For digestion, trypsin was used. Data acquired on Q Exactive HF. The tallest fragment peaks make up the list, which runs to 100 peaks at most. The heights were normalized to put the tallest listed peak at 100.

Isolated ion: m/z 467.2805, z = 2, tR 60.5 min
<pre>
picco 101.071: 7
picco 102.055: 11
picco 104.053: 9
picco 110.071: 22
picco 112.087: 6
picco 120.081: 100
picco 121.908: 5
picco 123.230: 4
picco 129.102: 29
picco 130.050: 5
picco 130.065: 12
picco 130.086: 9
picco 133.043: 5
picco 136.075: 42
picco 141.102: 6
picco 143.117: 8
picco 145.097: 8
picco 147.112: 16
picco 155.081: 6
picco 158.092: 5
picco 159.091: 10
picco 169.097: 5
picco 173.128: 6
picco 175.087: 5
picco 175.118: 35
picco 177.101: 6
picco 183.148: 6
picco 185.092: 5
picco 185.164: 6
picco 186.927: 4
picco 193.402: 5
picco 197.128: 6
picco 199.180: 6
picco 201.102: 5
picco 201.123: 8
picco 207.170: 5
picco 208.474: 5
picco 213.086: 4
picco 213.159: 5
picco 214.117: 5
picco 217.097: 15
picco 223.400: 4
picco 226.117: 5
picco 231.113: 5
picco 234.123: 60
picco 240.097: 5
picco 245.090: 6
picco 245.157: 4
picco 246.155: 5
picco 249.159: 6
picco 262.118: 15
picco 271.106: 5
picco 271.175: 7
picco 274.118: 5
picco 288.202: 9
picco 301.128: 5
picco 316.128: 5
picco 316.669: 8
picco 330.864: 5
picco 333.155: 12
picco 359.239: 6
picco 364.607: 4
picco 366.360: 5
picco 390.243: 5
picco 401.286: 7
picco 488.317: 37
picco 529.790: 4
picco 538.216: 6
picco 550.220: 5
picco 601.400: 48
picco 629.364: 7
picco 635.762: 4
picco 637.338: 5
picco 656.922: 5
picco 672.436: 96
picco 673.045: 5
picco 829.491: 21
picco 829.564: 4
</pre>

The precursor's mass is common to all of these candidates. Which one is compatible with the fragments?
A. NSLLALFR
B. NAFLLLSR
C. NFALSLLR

C. b and y ions matched to peaks: 1 for A, 4 for B and 8 for C.

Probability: 0.99
Fragment ions:
immonium F 120.081
y6 672.436
a2 234.123
y5 601.400
y4 488.317
y1 175.118
b2 262.118
b3 333.155
y2 288.202
int(LS) 201.123
y2-NH3 271.175
y3 401.286
b2-NH3 245.090
int(LS-CO) 173.128
immonium R-NH3 112.087
y1-NH3 158.092
b3-NH3 316.128